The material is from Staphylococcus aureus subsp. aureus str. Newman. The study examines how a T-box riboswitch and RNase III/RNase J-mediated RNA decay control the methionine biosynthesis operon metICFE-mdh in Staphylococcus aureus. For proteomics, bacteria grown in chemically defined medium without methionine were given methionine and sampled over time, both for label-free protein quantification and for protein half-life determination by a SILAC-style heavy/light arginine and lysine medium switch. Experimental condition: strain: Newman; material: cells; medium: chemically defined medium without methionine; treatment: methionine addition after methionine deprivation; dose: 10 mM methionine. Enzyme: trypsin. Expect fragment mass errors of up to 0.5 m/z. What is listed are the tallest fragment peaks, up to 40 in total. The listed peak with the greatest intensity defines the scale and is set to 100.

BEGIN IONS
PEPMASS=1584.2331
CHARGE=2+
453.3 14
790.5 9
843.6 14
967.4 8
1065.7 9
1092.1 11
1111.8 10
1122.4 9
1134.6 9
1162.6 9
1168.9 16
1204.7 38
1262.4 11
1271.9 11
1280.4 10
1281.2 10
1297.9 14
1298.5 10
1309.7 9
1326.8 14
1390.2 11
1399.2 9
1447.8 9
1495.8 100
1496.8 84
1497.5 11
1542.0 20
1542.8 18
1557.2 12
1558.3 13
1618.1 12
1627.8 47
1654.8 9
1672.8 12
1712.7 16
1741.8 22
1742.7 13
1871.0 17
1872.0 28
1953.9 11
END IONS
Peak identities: 843.6 [y6] | 1495.8 [y12] | 1741.8 [y14] | 1871.0 [y15] | 1134.6 [b10] | 1297.9 [b11] | 1542.0 [b13] | 1672.8 [b14] | 1654.8 [b14-H2O] | 1496.8 [y12 13C] | 1542.8 [b13 13C] | 1742.7 [y14 13C]
Ranking:
* QTVTSLMEIMYEDMPQNLAEQYEIYK | 90%
Chemical formula: C139H215N31O47S3; Theoretical neutral mass: 3166.4549 Da; Mass error: -1.0 ppm; Share of listed intensity explained: 46%; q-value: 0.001; Organism: Staphylococcus aureus